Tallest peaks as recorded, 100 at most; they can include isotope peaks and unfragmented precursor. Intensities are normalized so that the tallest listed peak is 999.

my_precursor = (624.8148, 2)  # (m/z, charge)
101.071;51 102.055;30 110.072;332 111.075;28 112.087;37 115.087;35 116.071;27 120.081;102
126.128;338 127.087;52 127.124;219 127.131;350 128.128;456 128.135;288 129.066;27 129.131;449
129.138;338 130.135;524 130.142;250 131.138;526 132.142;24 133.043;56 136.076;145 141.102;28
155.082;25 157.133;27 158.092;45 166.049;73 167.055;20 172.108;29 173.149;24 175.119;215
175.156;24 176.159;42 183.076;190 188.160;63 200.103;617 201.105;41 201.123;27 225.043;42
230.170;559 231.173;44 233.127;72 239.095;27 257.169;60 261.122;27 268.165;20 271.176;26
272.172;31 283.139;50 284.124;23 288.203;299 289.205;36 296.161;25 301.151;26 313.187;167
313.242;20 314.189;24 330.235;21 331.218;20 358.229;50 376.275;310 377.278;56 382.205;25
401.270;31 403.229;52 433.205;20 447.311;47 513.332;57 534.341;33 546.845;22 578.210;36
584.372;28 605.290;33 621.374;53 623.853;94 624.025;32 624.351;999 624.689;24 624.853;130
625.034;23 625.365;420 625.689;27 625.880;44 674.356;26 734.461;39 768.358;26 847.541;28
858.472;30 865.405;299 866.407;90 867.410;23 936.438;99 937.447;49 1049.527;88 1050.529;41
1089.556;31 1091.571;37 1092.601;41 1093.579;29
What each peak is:
ion	m/z
y1	175.119
y2	288.203
y3	403.229
y5	605.290
y6	768.358
y7	865.405
y7++	433.205
y8	936.438
y9	1049.527
b2	200.103
b3	313.187
y1-NH3	158.092
y2-NH3	271.176
b2-NH3	183.076
b3-NH3	296.161
a2	172.108
internal PY-CO	233.127
internal PY	261.122
internal PYSDD	578.210
imm Q	101.071
imm R-NH3	112.087
imm Y	136.076
reporter	126.128
reporter	127.124
reporter	127.131
reporter	128.128
reporter	128.135
reporter	129.131
reporter	129.138
reporter	130.135
reporter	130.142
reporter	131.138
reporter 13C	132.142
b2 13C	201.105
y2 13C	289.205
b3 13C	314.189
y7 13C	866.407
y7 13C2	867.410
y8 13C	937.447
y9 13C	1050.529
Call: AQLAPYSDDLR (0.99)
Precursor error: +0.3 ppm
Matched intensity: 58%
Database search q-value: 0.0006
Species: Canis lupus
Measured neutral mass: 1247.615 Da
Order taken from the database: A1-Q2, S7-D8

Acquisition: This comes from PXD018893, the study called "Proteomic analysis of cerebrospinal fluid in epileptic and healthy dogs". The sample is from Canis lupus familiaris. Sample conditions: material: cerebrospinal fluid. Protease used: trypsin. These spectra were measured on Q Exactive Plus.